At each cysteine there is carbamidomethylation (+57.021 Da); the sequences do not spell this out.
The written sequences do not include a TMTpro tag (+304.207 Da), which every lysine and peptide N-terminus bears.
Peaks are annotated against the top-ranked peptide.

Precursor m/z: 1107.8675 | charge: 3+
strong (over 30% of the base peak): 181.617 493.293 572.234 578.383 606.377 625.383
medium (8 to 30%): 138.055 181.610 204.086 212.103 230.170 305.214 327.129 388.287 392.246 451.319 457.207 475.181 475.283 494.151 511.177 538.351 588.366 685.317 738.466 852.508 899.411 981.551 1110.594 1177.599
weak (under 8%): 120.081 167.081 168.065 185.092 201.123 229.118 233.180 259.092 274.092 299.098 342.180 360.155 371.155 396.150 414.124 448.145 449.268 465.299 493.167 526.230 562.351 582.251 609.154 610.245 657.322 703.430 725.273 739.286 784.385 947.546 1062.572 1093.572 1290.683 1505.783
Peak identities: 606.377 (b3), 493.293 (b2), 625.383 (y3), 572.234 (internal PPFDD), 578.383 (a3), 538.351 (y2), 451.319 (y1), 392.246 (b1), 475.283 (b2-H2O), 588.366 (b3-H2O), 1177.599 (b8), 475.181 (internal PFDD), 457.207 (internal PPFD), 852.508 (y5), 327.129 (internal DPN), 305.214 (tag ion), 685.317 (internal PPFDDI), 738.466 (y4), 1110.594 (y7), 981.551 (y6), 212.103 (internal PN), 465.299 (a2), 360.155 (internal PFD), 120.081 (immonium F), 703.430 (b4), 609.154 (internal PNDS(ph)D), 342.180 (internal PPF), 1290.683 (b9), 201.123 (internal IS), 229.118 (internal DI), 259.092 (internal EE), 1093.572 (y7-NH3), 947.546 (b6), 1062.572 (b7)
Possible identities:
1. STLPPFDDIVDPNDS(ph)DVEENISSK	99%
PTMs: phosphorylation on S15
Formula: C128[13C]14H224N29[15N]4O55P
Calculated monoisotopic mass: 3320.5834 Da
Matched intensity: 69%
Cleavages seen: 15 of 23

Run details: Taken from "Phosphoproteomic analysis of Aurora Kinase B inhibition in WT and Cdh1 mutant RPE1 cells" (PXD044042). Material from Homo sapiens was analysed. Protease for the digest: trypsin. Instrument: Orbitrap Eclipse (fragmentation by HCD).